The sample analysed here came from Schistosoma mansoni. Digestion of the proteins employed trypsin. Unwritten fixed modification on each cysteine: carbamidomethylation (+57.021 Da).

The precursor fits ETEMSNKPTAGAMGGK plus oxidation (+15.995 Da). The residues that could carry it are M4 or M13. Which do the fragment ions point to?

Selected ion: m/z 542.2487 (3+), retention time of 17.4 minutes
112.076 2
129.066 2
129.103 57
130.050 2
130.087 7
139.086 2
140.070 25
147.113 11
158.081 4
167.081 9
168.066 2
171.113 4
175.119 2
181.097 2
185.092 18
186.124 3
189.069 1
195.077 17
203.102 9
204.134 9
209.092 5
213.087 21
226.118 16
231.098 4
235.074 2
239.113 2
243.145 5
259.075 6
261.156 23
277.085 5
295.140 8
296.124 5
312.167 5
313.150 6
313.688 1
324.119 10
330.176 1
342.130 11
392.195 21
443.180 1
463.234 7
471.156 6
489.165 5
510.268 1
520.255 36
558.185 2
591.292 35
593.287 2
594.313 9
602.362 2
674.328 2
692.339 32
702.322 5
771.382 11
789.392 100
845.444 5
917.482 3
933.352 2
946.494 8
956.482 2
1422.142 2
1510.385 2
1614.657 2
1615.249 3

Localized to M4: ETEM(+15.99)SNKPTAGAMGGK. What is seen for y6 at 520.255, y7 at 591.292 and y9 at 789.392 fits M4 and does not fit M13.

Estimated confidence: 99%
Annotated peaks: int(AG) 129.066 | y1-H2O 129.103 | y1-NH3 130.087 | y1 147.113 | y2-H2O 186.124 | int(MG) 189.069 | a2 203.102 | y2 204.134 | b2-H2O 213.087 | b2 231.098 | int(M(+15.99)S) 235.074 | y3-H2O 243.145 | int(EM(+15.99)-H2O) 259.075 | y3 261.156 | int(EM(+15.99)) 277.085 | int(SNK-H2O) 312.167 | int(SNK) 330.176 | b3-H2O 342.130 | y4 392.195 | b4-CH4SO 443.180 | y5 463.234 | b4-H2O 489.165 | y6 520.255 | y7 591.292 | y8-H2O 674.328 | y8 692.339 | y9-H2O 771.382 | y9 789.392 | y10 917.482